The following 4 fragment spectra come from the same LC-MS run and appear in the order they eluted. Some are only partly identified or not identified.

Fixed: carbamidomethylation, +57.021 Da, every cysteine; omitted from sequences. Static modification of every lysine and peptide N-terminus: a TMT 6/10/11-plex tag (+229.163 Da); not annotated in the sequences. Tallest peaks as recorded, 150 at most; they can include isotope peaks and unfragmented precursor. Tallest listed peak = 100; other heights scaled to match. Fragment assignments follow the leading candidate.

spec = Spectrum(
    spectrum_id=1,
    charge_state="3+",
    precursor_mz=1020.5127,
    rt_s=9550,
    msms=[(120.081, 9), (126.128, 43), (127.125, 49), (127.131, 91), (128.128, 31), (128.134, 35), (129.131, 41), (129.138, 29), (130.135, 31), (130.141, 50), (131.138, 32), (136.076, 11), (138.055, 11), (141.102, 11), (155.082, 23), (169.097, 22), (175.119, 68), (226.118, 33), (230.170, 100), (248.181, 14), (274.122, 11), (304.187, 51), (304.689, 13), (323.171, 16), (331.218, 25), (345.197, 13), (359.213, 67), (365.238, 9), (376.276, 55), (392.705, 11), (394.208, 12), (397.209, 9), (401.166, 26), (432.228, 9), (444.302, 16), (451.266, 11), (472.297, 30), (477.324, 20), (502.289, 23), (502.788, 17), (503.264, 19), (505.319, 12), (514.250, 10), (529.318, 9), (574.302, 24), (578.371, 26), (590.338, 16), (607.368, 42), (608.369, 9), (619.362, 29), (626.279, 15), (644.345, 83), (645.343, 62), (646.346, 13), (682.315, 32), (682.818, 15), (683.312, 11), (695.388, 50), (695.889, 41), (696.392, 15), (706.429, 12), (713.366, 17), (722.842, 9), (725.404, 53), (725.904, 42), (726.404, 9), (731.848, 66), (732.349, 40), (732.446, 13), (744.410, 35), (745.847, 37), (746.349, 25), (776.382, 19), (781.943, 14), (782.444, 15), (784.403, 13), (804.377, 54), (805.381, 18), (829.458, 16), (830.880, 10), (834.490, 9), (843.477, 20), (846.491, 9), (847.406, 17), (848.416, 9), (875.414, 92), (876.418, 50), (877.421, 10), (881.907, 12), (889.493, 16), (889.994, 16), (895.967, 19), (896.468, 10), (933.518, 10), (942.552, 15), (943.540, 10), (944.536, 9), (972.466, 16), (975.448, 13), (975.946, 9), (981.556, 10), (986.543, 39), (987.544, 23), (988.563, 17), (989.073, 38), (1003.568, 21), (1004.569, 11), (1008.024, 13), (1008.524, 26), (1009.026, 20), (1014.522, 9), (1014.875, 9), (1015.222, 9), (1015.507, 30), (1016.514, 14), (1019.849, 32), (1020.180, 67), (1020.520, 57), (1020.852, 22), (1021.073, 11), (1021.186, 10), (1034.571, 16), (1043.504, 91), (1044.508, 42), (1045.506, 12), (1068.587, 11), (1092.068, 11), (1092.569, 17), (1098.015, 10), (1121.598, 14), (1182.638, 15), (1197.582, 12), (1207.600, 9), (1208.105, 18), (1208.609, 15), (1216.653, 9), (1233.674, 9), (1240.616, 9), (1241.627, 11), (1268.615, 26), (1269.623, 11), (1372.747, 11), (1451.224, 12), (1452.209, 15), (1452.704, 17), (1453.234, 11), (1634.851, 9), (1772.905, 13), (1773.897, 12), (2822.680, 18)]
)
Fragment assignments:
* 175.119 = y1 +R
* 331.218 = y2 +R
* 444.302 = y3 +L
* 607.368 = y4 +Y
* 304.187 = y4++
* 1003.568 = y8
* 502.289 = y8++
* 695.388 = y11++ +LCL
* 1008.024 = y18++
* 1092.068 = y20++ +PA
* 1207.600 = y22++ +CA
* 359.213 = b1 +E
* 472.297 = b2 +I
* 529.318 = b3 +G
* 644.345 = b4 +D
* 804.377 = b5 +C
* 875.414 = b6 +A
* 972.466 = b7 +P
* 1043.504 = b8 +A
* 1197.582 = b10 +PG
* 1268.615 = b11 +A
* 590.338 = y4-NH3
* 889.493 = y7-NH3
* 986.543 = y8-NH3
* 1372.747 = y11-NH3
* 1772.905 = y15-NH3
* 776.382 = a5
* 1015.507 = a8
* 1240.616 = a11
* 1019.849 = p+++
* 226.118 = int(APG)
* 323.171 = int(PAPG)
* 394.208 = int(PAPGA)
* 397.209 = int(PALD)
* 401.166 = int(PSTD)
* 514.250 = int(PSTDL)
* 136.076 = Imm-Y
* 230.170 = whole tag
* 126.128 = reporter
* 127.125 = reporter
* 127.131 = reporter
* 128.128 = reporter
* 128.134 = reporter
* 129.131 = reporter
* 129.138 = reporter
* 130.135 = reporter
* 130.141 = reporter
* 131.138 = reporter
* 304.689 = y4++ M+1
* 502.788 = y8++ M+1
* 608.369 = y4 M+1
* 645.343 = b4 M+1
* 646.346 = b4 M+2
* 695.889 = y11++ M+1
* 696.392 = y11++ M+2
* 805.381 = b5 M+1
* 876.418 = b6 M+1
* 877.421 = b6 M+2
* 987.544 = y8-NH3 M+1
* 1004.569 = y8 M+1
* 1008.524 = y18++ M+1
* 1009.026 = y18++ M+2
* 1016.514 = a8 M+1
* 1020.180 = p+++ M+1
* 1020.520 = p+++ M+2
* 1020.852 = p+++ M+3
* 1044.508 = b8 M+1
* 1045.506 = b8 M+2
* 1092.569 = y20++ M+1
* 1208.105 = y22++ M+1
* 1208.609 = y22++ M+2
* 1241.627 = a11 M+1
* 1269.623 = b11 M+1
* 1773.897 = y15-NH3 M+1
Rank 1: EIGDCAPAPGAPSTDLCLPALDYLRR isolated at M+2, 90%

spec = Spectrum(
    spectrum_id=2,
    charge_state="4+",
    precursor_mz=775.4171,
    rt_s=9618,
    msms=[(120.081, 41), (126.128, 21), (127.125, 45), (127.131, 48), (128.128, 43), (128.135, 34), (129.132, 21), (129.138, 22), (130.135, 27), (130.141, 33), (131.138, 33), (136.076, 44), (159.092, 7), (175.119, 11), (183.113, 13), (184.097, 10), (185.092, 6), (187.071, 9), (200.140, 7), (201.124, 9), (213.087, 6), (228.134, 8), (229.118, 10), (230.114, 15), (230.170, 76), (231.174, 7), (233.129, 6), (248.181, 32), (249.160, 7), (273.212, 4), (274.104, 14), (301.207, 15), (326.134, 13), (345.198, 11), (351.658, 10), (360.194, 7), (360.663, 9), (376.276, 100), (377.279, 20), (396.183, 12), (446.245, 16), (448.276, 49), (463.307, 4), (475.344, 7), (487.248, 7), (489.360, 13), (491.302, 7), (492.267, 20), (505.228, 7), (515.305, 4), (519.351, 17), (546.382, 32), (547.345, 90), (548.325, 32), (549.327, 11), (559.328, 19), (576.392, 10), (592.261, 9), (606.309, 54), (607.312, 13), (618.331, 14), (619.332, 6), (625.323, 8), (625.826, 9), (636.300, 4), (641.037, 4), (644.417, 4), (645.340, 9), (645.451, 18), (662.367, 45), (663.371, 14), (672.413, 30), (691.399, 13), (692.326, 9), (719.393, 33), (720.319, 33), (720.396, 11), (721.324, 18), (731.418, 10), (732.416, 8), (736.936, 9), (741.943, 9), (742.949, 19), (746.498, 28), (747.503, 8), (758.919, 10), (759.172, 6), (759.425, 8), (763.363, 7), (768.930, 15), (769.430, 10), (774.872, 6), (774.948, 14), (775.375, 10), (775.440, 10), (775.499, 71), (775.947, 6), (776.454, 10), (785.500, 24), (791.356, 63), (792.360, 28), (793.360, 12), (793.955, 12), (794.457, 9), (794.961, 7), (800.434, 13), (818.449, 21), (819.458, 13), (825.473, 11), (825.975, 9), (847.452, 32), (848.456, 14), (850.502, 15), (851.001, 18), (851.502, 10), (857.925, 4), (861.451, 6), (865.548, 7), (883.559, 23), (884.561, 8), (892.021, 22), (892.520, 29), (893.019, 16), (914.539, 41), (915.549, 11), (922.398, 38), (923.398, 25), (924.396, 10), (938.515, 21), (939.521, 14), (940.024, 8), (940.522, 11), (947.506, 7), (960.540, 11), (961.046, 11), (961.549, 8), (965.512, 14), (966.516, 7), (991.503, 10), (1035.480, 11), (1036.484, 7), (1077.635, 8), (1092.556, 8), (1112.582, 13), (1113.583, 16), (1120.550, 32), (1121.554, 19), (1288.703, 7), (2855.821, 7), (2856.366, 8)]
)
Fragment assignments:
* 376.276 = y1 +K
* 475.344 = y2 +V
* 576.392 = y3 +T
* 736.936 = y12++
* 851.001 = y14++ +LN(deam)
* 662.367 = y16+++ +HM(ox)
* 345.198 = b1 +D
* 446.245 = b2 +T
* 618.331 = b4 +TA
* 731.418 = b5 +L
* 818.449 = b6 +S
* 965.512 = b7 +F
* 1112.582 = b8 +F
* 625.323 = b9++ +H
* 800.434 = b6-H2O
* 947.506 = b7-H2O
* 758.919 = p-CH4SO++++
* 120.081 = Imm-F
* 230.170 = whole tag
* 126.128 = reporter
* 127.125 = reporter
* 127.131 = reporter
* 128.128 = reporter
* 128.135 = reporter
* 129.132 = reporter
* 129.138 = reporter
* 130.135 = reporter
* 130.141 = reporter
* 131.138 = reporter
* 231.174 = whole tag M+1
* 377.279 = y1 M+1
* 619.332 = b4 M+1
* 625.826 = b9++ M+1
* 732.416 = b5 M+1
* 759.172 = p-CH4SO++++ M+1
* 759.425 = p-CH4SO++++ M+2
* 819.458 = b6 M+1
* 851.502 = y14++ M+1
* 966.516 = b7 M+1
* 1113.583 = b8 M+1
Rank 1: DTTALSFFHM(ox)LN(deam)GAALRGEIETVK isolated at M+2, 65%; or DTTALSFFHM(ox)LNGAALRGEIETVK isolated at M+3, 25%

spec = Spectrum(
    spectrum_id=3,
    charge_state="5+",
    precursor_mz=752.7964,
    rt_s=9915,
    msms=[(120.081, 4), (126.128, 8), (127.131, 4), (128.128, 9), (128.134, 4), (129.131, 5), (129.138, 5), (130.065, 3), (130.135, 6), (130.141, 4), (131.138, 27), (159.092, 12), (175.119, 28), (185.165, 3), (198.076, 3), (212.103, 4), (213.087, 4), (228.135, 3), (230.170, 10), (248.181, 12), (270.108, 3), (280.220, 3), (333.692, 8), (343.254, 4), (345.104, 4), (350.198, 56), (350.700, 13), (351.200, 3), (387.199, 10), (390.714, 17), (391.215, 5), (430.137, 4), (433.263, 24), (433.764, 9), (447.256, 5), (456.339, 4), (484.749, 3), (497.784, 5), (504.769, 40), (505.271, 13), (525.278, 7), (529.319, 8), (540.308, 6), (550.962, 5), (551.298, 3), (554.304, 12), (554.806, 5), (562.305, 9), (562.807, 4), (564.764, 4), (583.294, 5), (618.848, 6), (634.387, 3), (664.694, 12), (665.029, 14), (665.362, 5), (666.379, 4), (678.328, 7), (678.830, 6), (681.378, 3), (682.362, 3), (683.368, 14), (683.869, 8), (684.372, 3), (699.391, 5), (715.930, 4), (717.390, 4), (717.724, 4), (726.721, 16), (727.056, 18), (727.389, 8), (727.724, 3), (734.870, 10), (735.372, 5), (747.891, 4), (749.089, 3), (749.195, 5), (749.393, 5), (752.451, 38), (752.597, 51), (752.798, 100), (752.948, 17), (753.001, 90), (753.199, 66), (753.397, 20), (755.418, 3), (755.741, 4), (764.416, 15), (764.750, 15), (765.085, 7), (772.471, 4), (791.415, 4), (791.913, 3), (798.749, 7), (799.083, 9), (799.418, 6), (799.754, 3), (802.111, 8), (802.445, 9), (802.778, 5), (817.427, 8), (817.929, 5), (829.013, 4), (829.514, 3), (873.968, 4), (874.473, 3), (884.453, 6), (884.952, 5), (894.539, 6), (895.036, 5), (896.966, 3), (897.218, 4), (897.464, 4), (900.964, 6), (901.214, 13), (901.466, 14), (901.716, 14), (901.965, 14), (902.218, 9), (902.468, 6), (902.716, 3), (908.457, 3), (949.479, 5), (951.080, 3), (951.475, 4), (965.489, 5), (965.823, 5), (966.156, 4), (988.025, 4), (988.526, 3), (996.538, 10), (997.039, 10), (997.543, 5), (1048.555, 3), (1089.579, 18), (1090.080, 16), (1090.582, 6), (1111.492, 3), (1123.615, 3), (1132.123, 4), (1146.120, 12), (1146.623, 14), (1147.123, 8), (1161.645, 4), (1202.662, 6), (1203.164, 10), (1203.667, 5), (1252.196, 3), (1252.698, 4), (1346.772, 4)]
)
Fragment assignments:
* 175.119 = y1 +R
* 387.199 = y3 +PD
* 699.391 = y6 +VGR
* 350.198 = y6++
* 484.749 = y9++ +GPD
* 564.764 = y10++ +C
* 678.328 = y12++ +VQ
* 734.870 = y13++ +I
* 791.415 = y14++ +I
* 884.453 = y15++ +W
* 755.741 = y19+++
* 798.749 = y20+++ +E
* 965.489 = y24+++
* 433.263 = b3++ +KYD
* 497.784 = b4++ +E
* 562.305 = b5++ +E
* 618.848 = b6++ +L
* 683.368 = b7++ +E
* 747.891 = b8++ +E
* 550.962 = b9+++ +R
* 996.538 = b12++ +LVE
* 664.694 = b12+++
* 1089.579 = b13++ +W
* 726.721 = b13+++
* 1146.120 = b14++ +I
* 764.416 = b14+++
* 1202.662 = b15++ +I
* 802.111 = b15+++
* 1252.196 = b16++ +V
* 583.294 = y5-NH3
* 681.378 = y6-H2O
* 682.362 = y6-NH3
* 1111.492 = y10-NH3
* 817.427 = b9-NH3++
* 873.968 = b10-NH3++
* 988.025 = b12-NH3++
* 749.195 = p-NH3^5
* 752.597 = p^5
* 213.087 = int(PD)
* 228.135 = int(VQ)
* 270.108 = int(GPD)
* 430.137 = int(CGPD)
* 525.278 = int(PDVGR)
* 159.092 = Imm-W
* 230.170 = whole tag
* 126.128 = reporter
* 127.131 = reporter
* 128.128 = reporter
* 128.134 = reporter
* 129.131 = reporter
* 129.138 = reporter
* 130.135 = reporter
* 130.141 = reporter
* 131.138 = reporter
* 350.700 = y6++ M+1
* 351.200 = y6++ M+2
* 433.764 = b3++ M+1
* 551.298 = b9+++ M+1
* 562.807 = b5++ M+1
* 665.029 = b12+++ M+1
* 665.362 = b12+++ M+2
* 678.830 = y12++ M+1
* 683.869 = b7++ M+1
* 684.372 = b7++ M+2
* 727.056 = b13+++ M+1
* 727.389 = b13+++ M+2
* 727.724 = b13+++ M+3
* 735.372 = y13++ M+1
* 749.393 = p-NH3^5 M+1
* 752.798 = p^5 M+1
* 753.001 = p^5 M+2
* 753.199 = p^5 M+3
* 764.750 = b14+++ M+1
* 765.085 = b14+++ M+2
* 791.913 = y14++ M+1
* 799.083 = y20+++ M+1
* 799.418 = y20+++ M+2
* 799.754 = y20+++ M+3
* 802.445 = b15+++ M+1
* 802.778 = b15+++ M+2
* 817.929 = b9-NH3++ M+1
* 874.473 = b10-NH3++ M+1
* 884.952 = y15++ M+1
* 965.823 = y24+++ M+1
* 966.156 = y24+++ M+2
* 988.526 = b12-NH3++ M+1
* 997.039 = b12++ M+1
* 997.543 = b12++ M+2
* 1090.080 = b13++ M+1
* 1090.582 = b13++ M+2
* 1146.623 = b14++ M+1
* 1147.123 = b14++ M+2
* 1203.164 = b15++ M+1
* 1203.667 = b15++ M+2
* 1252.698 = b16++ M+1
Rank 1: KYDEELEERLVEWIIVQCGPDVGRPDR isolated at M+1, 99%

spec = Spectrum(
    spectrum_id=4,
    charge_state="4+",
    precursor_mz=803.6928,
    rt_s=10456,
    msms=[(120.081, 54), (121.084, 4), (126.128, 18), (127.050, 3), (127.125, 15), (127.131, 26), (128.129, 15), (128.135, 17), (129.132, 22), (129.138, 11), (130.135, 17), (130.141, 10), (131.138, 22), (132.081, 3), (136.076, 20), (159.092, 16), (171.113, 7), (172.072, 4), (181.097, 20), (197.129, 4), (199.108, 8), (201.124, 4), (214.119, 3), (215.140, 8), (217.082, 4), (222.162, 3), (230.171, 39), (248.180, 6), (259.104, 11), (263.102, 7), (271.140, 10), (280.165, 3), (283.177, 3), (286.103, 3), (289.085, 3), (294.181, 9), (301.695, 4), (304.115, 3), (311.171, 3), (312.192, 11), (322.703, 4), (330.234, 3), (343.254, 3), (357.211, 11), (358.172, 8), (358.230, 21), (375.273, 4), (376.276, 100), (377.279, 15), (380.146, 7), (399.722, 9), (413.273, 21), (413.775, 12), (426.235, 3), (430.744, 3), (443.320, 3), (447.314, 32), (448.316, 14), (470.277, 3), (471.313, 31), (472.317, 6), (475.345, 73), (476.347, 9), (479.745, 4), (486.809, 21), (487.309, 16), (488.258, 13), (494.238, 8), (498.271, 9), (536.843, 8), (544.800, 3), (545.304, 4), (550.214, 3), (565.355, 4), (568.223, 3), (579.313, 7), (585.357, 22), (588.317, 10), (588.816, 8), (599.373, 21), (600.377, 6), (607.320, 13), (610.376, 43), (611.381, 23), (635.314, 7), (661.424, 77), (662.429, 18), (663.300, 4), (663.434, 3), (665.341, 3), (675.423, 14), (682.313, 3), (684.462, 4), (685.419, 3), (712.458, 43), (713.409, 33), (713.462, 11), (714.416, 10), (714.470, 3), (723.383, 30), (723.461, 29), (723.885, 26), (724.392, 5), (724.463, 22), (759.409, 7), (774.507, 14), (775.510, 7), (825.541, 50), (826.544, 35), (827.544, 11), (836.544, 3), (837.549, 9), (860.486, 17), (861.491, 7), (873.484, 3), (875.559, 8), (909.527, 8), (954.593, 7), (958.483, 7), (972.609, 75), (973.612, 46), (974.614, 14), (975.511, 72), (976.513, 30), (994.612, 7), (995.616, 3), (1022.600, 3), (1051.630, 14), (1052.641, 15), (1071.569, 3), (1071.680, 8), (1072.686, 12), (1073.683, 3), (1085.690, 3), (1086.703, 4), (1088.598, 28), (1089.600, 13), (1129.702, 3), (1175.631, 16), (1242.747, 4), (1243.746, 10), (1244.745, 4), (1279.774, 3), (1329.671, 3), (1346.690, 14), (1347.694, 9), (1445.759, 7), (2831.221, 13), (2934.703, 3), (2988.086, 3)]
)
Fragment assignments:
* 376.276 = y1 +K
* 475.345 = y2 +V
* 661.424 = y3 +W
* 774.507 = y4 +L
* 875.559 = y5 +T
* 972.609 = y6 +P
* 486.809 = y6++
* 1085.690 = y7 +L
* 358.230 = b1 +Q
* 471.313 = b2 +I
* 585.357 = b3 +N
* 713.409 = b4 +Q
* 860.486 = b5 +F
* 975.511 = b6 +D
* 1088.598 = b7 +L
* 1175.631 = b8 +S
* 1346.690 = b10 +GN
* 1445.759 = b11 +V
* 322.703 = y3-NH3++
* 954.593 = y6-H2O
* 958.483 = b6-NH3
* 1071.569 = b7-NH3
* 1329.671 = b10-NH3
* 330.234 = a1
* 443.320 = a2
* 685.419 = a4
* 171.113 = int(PT-CO)
* 172.072 = int(GN)
* 181.097 = int(PT-H2O)
* 197.129 = int(IT-H2O)
* 199.108 = int(PT)
* 201.124 = int(LS)
* 214.119 = int(NV)
* 215.140 = int(IT)
* 217.082 = int(SE)
* 259.104 = int(SGN)
* 263.102 = int(FD)
* 271.140 = int(GNV)
* 286.103 = int(SSE-H2O)
* 294.181 = int(LPT-H2O)
* 304.115 = int(SSE)
* 312.192 = int(LPT)
* 358.172 = int(SGNV)
* 380.146 = int(SEY)
* 498.271 = int(PTLW)
* 120.081 = Imm-F
* 136.076 = Imm-Y
* 159.092 = Imm-W
* 230.171 = whole tag
* 126.128 = reporter
* 127.125 = reporter
* 127.131 = reporter
* 128.129 = reporter
* 128.135 = reporter
* 129.132 = reporter
* 129.138 = reporter
* 130.135 = reporter
* 130.141 = reporter
* 131.138 = reporter
* 121.084 = Imm-F M+1
* 377.279 = y1 M+1
* 472.317 = b2 M+1
* 476.347 = y2 M+1
* 487.309 = y6++ M+1
* 662.429 = y3 M+1
* 663.434 = y3 M+2
* 714.416 = b4 M+1
* 775.510 = y4 M+1
* 861.491 = b5 M+1
* 973.612 = y6 M+1
* 974.614 = y6 M+2
* 976.513 = b6 M+1
* 1086.703 = y7 M+1
* 1089.600 = b7 M+1
* 1347.694 = b10 M+1
Rank 1: QINQFDLSGNVITSSEYLPTLWVK isolated at M+1, 99%

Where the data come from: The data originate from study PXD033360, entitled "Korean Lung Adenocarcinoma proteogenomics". The biological material was derived from Homo sapiens. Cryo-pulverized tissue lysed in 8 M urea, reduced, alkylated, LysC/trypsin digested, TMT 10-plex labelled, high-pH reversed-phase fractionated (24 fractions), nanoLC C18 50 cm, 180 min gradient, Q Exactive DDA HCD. Sample details: material: lung tissue; clinical group: never-smoker lung adenocarcinoma without EGFR or ALK alteration; extract: tryptic peptides, high-pH reversed-phase fraction, global proteome; fraction: 10. The proteins had been digested by trypsin. Fragmentation: HCD; instrument: Q Exactive.